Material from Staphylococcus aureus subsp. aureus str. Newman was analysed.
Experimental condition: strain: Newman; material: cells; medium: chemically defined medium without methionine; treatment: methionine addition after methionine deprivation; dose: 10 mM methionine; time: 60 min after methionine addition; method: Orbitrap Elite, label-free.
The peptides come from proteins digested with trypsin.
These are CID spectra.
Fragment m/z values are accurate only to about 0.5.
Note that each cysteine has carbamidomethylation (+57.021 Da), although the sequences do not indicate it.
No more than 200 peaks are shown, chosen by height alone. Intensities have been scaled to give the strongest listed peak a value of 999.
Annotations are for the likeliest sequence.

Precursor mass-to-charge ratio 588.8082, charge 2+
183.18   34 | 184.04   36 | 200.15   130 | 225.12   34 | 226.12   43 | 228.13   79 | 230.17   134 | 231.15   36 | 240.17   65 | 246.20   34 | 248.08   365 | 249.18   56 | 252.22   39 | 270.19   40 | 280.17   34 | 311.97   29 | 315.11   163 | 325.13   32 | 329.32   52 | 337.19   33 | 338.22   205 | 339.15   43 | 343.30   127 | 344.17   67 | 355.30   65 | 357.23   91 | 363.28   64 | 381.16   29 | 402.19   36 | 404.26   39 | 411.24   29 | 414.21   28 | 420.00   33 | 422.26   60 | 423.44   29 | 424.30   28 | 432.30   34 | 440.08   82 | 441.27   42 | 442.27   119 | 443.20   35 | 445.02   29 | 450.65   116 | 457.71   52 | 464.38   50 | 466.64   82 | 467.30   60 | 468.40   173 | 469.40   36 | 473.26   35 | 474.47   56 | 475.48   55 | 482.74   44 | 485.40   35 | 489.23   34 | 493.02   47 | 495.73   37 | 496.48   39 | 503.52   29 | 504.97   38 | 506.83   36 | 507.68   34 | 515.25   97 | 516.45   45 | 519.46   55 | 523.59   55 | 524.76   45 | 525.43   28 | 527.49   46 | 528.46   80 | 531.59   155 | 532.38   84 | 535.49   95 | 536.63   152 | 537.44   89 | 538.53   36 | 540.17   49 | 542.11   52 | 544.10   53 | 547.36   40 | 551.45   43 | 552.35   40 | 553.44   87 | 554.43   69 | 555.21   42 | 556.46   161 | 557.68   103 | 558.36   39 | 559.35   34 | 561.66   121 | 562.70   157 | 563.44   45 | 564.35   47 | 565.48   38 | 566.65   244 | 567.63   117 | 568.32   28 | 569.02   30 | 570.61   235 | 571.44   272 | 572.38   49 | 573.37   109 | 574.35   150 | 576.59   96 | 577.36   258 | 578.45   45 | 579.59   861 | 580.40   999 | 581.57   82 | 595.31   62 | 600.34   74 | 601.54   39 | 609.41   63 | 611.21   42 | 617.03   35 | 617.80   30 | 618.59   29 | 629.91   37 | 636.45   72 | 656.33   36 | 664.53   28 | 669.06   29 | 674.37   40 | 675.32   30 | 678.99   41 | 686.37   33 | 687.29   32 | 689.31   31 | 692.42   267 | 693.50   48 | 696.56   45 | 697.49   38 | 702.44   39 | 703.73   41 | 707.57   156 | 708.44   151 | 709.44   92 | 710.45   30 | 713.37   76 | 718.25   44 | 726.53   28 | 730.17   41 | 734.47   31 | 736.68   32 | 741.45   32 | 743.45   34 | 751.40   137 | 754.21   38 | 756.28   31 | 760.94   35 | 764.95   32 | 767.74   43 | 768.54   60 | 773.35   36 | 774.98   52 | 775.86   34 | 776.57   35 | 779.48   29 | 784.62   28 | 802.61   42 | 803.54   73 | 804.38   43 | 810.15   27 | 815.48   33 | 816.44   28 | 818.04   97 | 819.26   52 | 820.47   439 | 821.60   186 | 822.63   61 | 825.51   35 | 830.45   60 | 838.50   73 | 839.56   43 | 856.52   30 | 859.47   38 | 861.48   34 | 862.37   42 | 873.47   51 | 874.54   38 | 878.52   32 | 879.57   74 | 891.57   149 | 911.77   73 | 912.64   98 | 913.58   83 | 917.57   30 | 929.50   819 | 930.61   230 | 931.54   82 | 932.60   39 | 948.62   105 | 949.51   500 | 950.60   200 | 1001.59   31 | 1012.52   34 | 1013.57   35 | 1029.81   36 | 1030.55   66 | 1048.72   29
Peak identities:
y2 +TK 248.08
y3 +D 363.28
y5 +LT 577.36
y6 +D 692.42
y7 +K 820.47
y8 +E 949.51
b2 +NI 228.13
b3 +E 357.23
b5 +KD 600.34
b6 +L 713.37
b8 +TD 929.50
b9 +T 1030.55
y2-H2O 230.17
y6-H2O 674.37
b4-H2O 467.30
b9-H2O 1012.52
a2 200.15
p-H2O++ 579.59
y5 M+1 578.45
y6 M+1 693.50
y7 M+1 821.60
b8 M+1 930.61
y8 M+1 950.60
Peptide call: NIEKDLTDTK
Match confidence: 0.99
Alternatives: none close
Modified residues: none
Elemental formula: C49H85N13O20
Precursor error: -1.3 ppm
Matched intensity: 31%
Bonds covered: 8 of 9
Source protein: Chromosome partition protein Smc (smc, A0A0H3K892)
Protein positions: 458-467
Residues the ladder does not order: N1-I2